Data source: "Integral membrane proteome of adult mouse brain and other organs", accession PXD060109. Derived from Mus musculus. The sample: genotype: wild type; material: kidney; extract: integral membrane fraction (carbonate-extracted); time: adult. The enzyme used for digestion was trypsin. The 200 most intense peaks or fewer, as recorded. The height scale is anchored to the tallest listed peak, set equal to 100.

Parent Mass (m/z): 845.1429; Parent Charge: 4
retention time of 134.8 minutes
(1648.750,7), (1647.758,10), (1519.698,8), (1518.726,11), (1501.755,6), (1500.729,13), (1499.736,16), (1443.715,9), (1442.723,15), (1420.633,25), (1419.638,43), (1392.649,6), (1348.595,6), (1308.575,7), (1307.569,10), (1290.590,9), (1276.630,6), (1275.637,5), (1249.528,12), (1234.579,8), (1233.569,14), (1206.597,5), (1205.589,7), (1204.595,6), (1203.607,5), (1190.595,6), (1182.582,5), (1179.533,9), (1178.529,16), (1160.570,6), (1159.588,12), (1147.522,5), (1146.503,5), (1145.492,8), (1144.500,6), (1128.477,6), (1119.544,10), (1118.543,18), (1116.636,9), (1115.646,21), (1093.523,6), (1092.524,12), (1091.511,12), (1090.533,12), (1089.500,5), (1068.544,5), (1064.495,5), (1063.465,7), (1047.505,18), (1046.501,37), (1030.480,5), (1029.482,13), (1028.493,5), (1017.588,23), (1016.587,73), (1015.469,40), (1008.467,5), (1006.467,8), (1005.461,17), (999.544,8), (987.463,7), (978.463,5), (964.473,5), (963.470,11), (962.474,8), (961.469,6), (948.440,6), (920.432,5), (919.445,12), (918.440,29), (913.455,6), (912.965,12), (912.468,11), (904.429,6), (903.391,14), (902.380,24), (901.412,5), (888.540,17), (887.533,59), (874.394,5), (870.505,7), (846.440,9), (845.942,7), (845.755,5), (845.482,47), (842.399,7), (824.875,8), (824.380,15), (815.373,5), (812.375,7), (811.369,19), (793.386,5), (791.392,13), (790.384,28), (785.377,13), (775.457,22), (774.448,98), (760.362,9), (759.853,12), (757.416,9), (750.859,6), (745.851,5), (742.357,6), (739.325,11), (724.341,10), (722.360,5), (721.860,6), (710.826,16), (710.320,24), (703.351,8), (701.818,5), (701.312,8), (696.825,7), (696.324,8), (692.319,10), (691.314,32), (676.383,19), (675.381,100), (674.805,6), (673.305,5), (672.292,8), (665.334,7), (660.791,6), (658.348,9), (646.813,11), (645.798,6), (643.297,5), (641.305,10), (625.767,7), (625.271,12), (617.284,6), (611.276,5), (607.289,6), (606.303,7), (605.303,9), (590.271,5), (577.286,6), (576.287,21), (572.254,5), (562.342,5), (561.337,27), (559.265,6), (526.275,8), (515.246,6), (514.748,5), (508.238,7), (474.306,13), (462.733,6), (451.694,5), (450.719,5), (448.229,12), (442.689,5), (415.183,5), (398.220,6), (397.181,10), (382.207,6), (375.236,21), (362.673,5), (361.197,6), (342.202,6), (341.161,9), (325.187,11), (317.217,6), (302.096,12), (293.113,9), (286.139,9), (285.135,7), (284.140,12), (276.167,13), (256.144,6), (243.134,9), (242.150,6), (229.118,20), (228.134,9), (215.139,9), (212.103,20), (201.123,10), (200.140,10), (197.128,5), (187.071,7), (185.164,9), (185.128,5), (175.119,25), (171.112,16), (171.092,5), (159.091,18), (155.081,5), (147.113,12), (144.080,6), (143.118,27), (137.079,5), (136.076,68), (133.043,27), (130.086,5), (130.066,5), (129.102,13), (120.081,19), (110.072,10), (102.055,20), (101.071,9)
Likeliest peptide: HFIQDTC(+57.02)LYEC(+57.02)SPNLGPWIQQVDQSWR 99%
Precursor error: +0.9 ppm
Matched intensity: 33%
Protein: Folate receptor alpha (Folr1, P35846)
Residues: 97-123
Precursor neutral mass: 3376.542 Da
Residues whose order the peaks leave open: H1-F2, C11-S12, P13-L15, P17-W18
Assigned peaks:
175.119 → y1
361.197 → y2
448.229 → y3
576.287 → y4
691.314 → y5
790.384 → y6
918.440 → y7
1046.501 → y8
1159.588 → y9
1442.723 → y11
721.860 → y11²⁺
1499.736 → y12
912.468 → y15²⁺
285.135 → b2
398.220 → b3
526.275 → b4
641.305 → b5
742.357 → b6
902.380 → b7
451.694 → b7²⁺
1015.469 → b8
508.238 → b8²⁺
1178.529 → b9
1307.569 → b10
559.265 → y4-NH3
673.305 → y5-H2O
901.412 → y7-NH3
450.719 → y7-H2O²⁺
1028.493 → y8-H2O
1029.482 → y8-NH3
514.748 → y8-H2O²⁺
515.246 → y8-NH3²⁺
1091.511 → y18-H2O²⁺
724.341 → b6-H2O
362.673 → b6-H2O²⁺
442.689 → b7-H2O²⁺
1392.649 → b23-H2O²⁺
325.187 → PNL internal
341.161 → GPW internal
382.207 → PNLG internal
101.071 → imm Q
102.055 → imm E
110.072 → imm H
120.081 → imm F
133.043 → imm C(cam)
136.076 → imm Y
159.091 → imm W
137.079 → imm Y iso1
577.286 → y4 iso1
692.319 → y5 iso1
722.360 → y11²⁺ iso1
791.392 → y6 iso1
903.391 → b7 iso1
912.965 → y15²⁺ iso1
919.445 → y7 iso1
1030.480 → y8-NH3 iso1
1047.505 → y8 iso1
1179.533 → b9 iso1
1308.575 → b10 iso1
1443.715 → y11 iso1
1500.729 → y12 iso1